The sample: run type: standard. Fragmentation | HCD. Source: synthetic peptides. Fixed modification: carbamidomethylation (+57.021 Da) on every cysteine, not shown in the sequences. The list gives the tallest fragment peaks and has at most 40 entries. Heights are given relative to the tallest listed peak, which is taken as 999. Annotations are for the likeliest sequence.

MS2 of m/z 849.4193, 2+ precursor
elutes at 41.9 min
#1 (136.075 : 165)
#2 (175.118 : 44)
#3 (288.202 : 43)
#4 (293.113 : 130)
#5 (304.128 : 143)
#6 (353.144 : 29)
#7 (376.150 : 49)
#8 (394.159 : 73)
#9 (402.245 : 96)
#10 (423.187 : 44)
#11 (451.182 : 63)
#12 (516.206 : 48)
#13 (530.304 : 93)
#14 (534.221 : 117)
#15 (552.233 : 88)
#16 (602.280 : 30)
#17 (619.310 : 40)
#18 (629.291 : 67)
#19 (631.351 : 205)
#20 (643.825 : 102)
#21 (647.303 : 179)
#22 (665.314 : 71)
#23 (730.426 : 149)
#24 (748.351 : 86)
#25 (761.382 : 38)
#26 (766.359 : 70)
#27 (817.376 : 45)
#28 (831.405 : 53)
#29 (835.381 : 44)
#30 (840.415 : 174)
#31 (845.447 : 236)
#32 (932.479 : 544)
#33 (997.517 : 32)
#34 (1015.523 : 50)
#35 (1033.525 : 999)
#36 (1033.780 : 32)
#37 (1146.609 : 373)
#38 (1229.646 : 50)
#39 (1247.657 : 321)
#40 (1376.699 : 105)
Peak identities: imm(Y) = 136.075 | y1 = 175.118 | y2 = 288.202 | int(YE) = 293.113 | b3-18 = 304.128 | int(TYE-18) = 376.150 | int(TYE) = 394.159 | y3 = 402.245 | a4 = 423.187 | b4 = 451.182 | y4 = 530.304 | b5-18 = 534.221 | b5 = 552.233 | y5 = 631.351 | b6-18 = 647.303 | b6 = 665.314 | y6 = 730.426 | b7-18 = 748.351 | y13-18^2 = 761.382 | b7 = 766.359 | b8-18 = 835.381 | p-18^2 = 840.415 | y7 = 845.447 | y8 = 932.479 | y9-18 = 1015.523 | y9 = 1033.525 | y10 = 1146.609 | y11-18 = 1229.646 | y11 = 1247.657 | y12 = 1376.699
Proposed peptide: GTYETLTSDVTQNLR
Conf.: 99%
PTMs: none
Calculated monoisotopic mass: 1696.8268 Da
Mass error: -1.6 ppm
Matched intensity: 91%
Stretches of unproven order: G1-Y3